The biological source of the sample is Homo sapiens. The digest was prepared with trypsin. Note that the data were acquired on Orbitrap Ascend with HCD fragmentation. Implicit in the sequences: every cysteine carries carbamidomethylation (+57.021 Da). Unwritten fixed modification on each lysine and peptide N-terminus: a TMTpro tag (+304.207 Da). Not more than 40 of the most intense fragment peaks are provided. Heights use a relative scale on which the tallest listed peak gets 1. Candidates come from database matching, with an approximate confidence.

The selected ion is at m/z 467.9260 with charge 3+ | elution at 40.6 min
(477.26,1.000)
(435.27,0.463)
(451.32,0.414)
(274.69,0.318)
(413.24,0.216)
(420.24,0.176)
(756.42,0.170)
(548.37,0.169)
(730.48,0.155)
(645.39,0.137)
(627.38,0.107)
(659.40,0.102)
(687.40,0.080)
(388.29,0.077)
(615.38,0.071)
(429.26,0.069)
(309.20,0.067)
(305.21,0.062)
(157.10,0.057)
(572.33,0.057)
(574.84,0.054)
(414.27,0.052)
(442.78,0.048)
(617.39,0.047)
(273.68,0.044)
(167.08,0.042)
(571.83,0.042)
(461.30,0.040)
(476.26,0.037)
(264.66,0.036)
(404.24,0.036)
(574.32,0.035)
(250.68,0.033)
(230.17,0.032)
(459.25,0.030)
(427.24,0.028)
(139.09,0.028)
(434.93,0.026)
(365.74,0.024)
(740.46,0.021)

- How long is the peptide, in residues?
  7 amino acid residues.

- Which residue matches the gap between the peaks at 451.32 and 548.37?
  Spacing 97.05 -> proline (P), residue mass 97.05.

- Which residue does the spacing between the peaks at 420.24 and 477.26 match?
  The peaks are 57.02 apart, matching glycine (G) with residue mass 57.02.

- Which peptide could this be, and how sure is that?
  DGPIS[Phospho]PK
Match confidence: secure

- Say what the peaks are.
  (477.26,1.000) b2
(435.27,0.463) p-H3PO4^3+
(451.32,0.414) y1
(274.69,0.318) y2^2+
(413.24,0.216) unknown
(420.24,0.176) b1
(756.42,0.170) b5-H3PO4
(548.37,0.169) y2
(730.48,0.155) y4-H3PO4
(645.39,0.137) unknown
(627.38,0.107) unknown
(659.40,0.102) a4
(687.40,0.080) b4
(388.29,0.077) unknown
(615.38,0.071) unknown
(429.26,0.069) unknown
(309.20,0.067) y3-H3PO4^2+
(305.21,0.062) cleaved tag
(157.10,0.057) unknown
(572.33,0.057) unknown
(574.84,0.054) unknown
(414.27,0.052) y5-H3PO4^2+
(442.78,0.048) y6-H3PO4^2+
(617.39,0.047) y3-H3PO4
(273.68,0.044) unknown
(167.08,0.042) unknown
(571.83,0.042) unknown
(461.30,0.040) unknown
(476.26,0.037) unknown
(264.66,0.036) unknown
(404.24,0.036) unknown
(574.32,0.035) b3
(250.68,0.033) unknown
(230.17,0.032) unknown
(459.25,0.030) b2-H2O
(427.24,0.028) unknown
(139.09,0.028) unknown
(434.93,0.026) unknown
(365.74,0.024) y4-H3PO4^2+
(740.46,0.021) unknown

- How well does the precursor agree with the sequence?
  m/z (calc) = 467.9260; error = 0.0 ppm.

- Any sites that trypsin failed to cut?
  It has none.

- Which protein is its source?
  PH-interacting protein (PHIP, Q8WWQ0), residues 907 to 913.